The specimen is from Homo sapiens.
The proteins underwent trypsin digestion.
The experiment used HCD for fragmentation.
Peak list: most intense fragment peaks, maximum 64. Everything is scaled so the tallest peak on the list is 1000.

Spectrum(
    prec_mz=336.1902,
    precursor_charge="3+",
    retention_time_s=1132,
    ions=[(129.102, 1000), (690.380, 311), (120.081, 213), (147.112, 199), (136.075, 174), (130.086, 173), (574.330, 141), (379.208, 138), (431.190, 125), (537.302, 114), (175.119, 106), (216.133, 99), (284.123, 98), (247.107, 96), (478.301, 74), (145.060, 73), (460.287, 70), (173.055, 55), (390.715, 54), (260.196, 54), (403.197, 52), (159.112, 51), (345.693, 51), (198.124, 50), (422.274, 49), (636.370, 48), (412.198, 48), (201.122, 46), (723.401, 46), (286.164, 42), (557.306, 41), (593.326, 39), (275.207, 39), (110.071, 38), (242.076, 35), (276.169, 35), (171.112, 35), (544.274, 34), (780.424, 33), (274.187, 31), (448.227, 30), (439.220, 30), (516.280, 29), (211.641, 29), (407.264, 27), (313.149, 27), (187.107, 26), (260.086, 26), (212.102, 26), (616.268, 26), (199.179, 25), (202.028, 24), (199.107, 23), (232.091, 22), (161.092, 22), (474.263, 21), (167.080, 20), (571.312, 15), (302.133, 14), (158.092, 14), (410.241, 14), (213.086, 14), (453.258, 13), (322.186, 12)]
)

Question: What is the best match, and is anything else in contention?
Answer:
1. TSKPDAFIK (99%)

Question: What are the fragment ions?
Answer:
| m/z | ion |
|---|---|
| 120.08 | imm(F) |
| 129.10 | y1-H2O |
| 130.09 | y1-NH3 |
| 147.11 | y1 |
| 161.09 | a2 |
| 199.11 | b4-NH3^2 |
| 260.20 | y2 |
| 284.12 | internal PDA |
| 345.69 | y6^2 |
| 407.26 | y3 |
| 431.19 | internal PDAF |
| 453.26 | y8^2 |
| 460.29 | y4-H2O |
| 478.30 | y4 |
| 544.27 | internal PDAFI |
| 593.33 | y5 |
| 690.38 | y6 |

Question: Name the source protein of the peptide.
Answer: Androglobin (ADGB, Q8N7X0), residues 1139 to 1147.

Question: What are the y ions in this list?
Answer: y1, y2, y3, y4, y5, y6 and y8.

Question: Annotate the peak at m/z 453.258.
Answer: The peak at m/z 453.258 is assigned to y8^2, which represents the last 8 residues (SKPDAFIK), charge 2+.